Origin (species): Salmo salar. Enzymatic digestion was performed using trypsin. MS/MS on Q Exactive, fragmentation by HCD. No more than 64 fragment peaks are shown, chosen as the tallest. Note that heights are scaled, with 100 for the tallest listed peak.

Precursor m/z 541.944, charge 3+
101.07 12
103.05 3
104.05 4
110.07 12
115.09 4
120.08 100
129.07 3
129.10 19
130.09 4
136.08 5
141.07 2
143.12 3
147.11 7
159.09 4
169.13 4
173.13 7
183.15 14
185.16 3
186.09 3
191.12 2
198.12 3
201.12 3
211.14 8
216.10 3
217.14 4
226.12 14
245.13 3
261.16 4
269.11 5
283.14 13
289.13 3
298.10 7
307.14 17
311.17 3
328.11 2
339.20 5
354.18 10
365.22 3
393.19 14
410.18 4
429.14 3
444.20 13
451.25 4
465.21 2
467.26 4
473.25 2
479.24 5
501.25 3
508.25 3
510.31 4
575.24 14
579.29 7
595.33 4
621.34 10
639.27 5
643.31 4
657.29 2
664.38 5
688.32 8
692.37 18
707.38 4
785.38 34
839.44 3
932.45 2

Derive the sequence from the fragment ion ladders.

The precursor ion at m/z 541.944 carries charge 3+, so its neutral mass is 1622.810 Da.

Stepping through the y ions from the C-terminus, beginning from water plus a proton (19.018):
y1 147.11: +128.09 = K
y2 307.14: +160.03 = C(+57.02)
y3 444.20: +137.06 = H
y4 575.24: +131.04 = M
y5 688.32: +113.08 = L/I
y6 785.38: +97.06 = P
y7 932.45: +147.07 = F
From the last y ion to the whole peptide (MH+): 691.37 = a gap, not read here

Here is the b series, read from the N-terminus and starting from a proton (1.007):
b2 211.14: +210.13 = a gap consistent with L/I + P
b3 339.20: +128.06 = Q
b? 621.34: +282.14 = a gap, not read here
b? 692.37: +71.03 = A
b? 839.44: +147.07 = F

The steps fix {210.13}Q{282.14}AFPLMHC(cam)K, where a mass stands for residues that they leave open. Any L could be I.

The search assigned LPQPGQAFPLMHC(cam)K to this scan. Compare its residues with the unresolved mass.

LP accounts for the 210.13 gap (calc. 210.137).
PGQ accounts for the 282.14 gap (calc. 282.133).
Total: 1622.806 Da calculated, 1622.810 Da from the precursor.

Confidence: very high, 99%
Peak identities: 147.11 -> y1; 307.14 -> y2; 444.20 -> y3; 575.24 -> y4; 688.32 -> y5; 785.38 -> y6; 393.19 -> y6++; 932.45 -> y7; 643.31 -> y11++; 211.14 -> b2; 339.20 -> b3; 621.34 -> b6; 692.37 -> b7; 839.44 -> b8; 129.10 -> y1-H2O; 130.09 -> y1-NH3; 289.13 -> y2-H2O; 183.15 -> a2; 664.38 -> a7; 186.09 -> int GQ; 198.12 -> int PQ-CO; 217.14 -> int FP-CO; 226.12 -> int PQ; 245.13 -> int FP; 269.11 -> int MH; 283.14 -> int QPG; 298.10 -> int HC(cam); 354.18 -> int PGQA; 429.14 -> int MHC(cam); 479.24 -> int PLMH; 501.25 -> int PGQAF; 508.25 -> int PQPGQ; 579.29 -> int PQPGQA; 639.27 -> int PLMHC(cam); 101.07 -> Imm-Q; 104.05 -> Imm-M; 110.07 -> Imm-H; 120.08 -> Imm-F